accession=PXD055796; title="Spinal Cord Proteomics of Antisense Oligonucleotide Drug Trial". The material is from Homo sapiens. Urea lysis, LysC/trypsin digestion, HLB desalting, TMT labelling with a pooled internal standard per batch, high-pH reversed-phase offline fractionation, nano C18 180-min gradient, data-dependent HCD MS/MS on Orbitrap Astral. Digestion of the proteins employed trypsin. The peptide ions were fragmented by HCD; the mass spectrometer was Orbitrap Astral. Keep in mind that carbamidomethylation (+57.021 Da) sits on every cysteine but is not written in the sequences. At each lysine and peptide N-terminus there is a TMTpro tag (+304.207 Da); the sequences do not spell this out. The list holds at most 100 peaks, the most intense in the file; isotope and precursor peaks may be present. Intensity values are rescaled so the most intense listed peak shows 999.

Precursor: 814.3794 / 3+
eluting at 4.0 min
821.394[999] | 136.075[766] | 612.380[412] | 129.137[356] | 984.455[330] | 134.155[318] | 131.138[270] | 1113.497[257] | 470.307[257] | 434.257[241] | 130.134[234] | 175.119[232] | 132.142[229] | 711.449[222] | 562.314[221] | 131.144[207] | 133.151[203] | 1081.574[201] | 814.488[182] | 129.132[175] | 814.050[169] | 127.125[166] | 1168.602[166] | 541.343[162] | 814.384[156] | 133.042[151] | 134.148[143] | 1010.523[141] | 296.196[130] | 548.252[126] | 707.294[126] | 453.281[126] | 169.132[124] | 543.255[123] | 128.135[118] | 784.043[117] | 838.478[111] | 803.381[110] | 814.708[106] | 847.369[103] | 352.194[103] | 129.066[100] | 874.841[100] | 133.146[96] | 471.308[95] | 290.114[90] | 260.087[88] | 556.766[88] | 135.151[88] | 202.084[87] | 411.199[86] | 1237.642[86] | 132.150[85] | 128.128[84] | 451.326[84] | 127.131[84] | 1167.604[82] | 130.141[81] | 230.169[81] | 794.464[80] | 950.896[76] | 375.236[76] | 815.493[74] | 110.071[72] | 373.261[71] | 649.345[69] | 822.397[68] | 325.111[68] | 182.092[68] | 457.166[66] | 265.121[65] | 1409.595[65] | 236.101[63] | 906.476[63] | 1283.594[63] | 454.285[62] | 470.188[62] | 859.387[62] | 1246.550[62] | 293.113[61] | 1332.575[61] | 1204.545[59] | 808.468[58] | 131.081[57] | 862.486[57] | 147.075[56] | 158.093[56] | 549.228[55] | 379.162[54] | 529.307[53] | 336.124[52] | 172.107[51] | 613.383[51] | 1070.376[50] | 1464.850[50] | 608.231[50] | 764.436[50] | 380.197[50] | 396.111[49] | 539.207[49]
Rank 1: EQSGDYECSASN[Ammonia-loss]DVAAPVVR
Certainty: 0.75
Measured neutral mass: 2440.116 Da
Labelled peaks:
reporter ion 127.125
reporter ion 127.131
reporter ion 128.128
reporter ion 128.135
reporter ion 129.132
reporter ion 129.137
reporter ion 130.134
reporter ion 130.141
reporter ion 131.138
reporter ion 131.144
reporter ion 132.142
reporter ion 132.150
imm C(cam) 133.042
reporter ion 133.146
reporter ion 133.151
reporter ion 134.148
reporter ion 134.155
reporter ion 135.151
imm Y 136.075
y1-NH3 158.093
y1 175.119
SGD internal 260.087
YE internal 293.113
PVV internal 296.196
b1 434.257
y4-NH3 453.281
y4-NH3 isotope 454.285
y4 470.307
y4 isotope 471.308
y5 541.343
b2 562.314
y6 612.380
y6 isotope 613.383
b3 649.345
y7 711.449
b5-H2O 803.381
y8-H2O 808.468
b5 821.394
b5 isotope 822.397
b6 984.455
y10 1010.523
b7 1113.497
y12 1168.602